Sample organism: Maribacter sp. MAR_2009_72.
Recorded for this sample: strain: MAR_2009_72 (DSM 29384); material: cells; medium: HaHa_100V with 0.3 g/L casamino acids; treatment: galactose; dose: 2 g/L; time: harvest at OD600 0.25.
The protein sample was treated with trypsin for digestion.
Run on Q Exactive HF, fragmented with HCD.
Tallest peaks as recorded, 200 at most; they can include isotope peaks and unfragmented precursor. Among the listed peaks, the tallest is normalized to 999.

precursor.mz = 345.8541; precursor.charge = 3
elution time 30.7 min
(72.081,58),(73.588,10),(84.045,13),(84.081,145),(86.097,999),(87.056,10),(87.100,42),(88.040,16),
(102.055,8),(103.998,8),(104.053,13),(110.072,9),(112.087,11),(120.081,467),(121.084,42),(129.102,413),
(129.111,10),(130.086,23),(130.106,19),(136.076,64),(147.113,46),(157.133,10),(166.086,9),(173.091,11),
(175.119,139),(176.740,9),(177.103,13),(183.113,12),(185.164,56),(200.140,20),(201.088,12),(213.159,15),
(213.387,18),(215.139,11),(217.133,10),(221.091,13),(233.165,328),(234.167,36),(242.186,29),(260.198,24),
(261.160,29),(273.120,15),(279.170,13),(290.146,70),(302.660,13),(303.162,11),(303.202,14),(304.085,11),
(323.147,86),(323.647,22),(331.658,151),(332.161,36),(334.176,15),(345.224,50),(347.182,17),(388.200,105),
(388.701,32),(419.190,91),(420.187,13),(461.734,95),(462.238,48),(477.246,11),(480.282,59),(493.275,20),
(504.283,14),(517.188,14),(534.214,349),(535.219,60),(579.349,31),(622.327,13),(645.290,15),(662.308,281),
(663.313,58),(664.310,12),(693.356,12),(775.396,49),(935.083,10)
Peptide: LFLKDEDR (99%)
Modified residues: none
Calculated mass: 1034.5397 Da
Measured neutral mass: 1034.540 Da
Matched peaks:
  175.119 y1
  290.146 y2
  419.190 y3
  534.214 y4
  662.308 y5
  331.658 y5(2+)
  775.396 y6
  388.200 y6(2+)
  461.734 y7(2+)
  261.160 b2
  273.120 y2-NH3
  517.188 y4-NH3
  645.290 y5-NH3
  323.147 y5-NH3(2+)
  233.165 a2
  242.186 LK internal
  504.283 FLKD internal
  84.045 imm E-H2O
  84.081 imm K-NH3
  86.097 imm L/I
  88.040 imm D
  102.055 imm E
  112.087 imm R-NH3
  120.081 imm F
  87.100 imm L/I isotope
  121.084 imm F isotope
  234.167 a2 isotope
  323.647 y5-NH3(2+) isotope
  332.161 y5(2+) isotope
  388.701 y6(2+) isotope
  462.238 y7(2+) isotope
  535.219 y4 isotope
  663.313 y5 isotope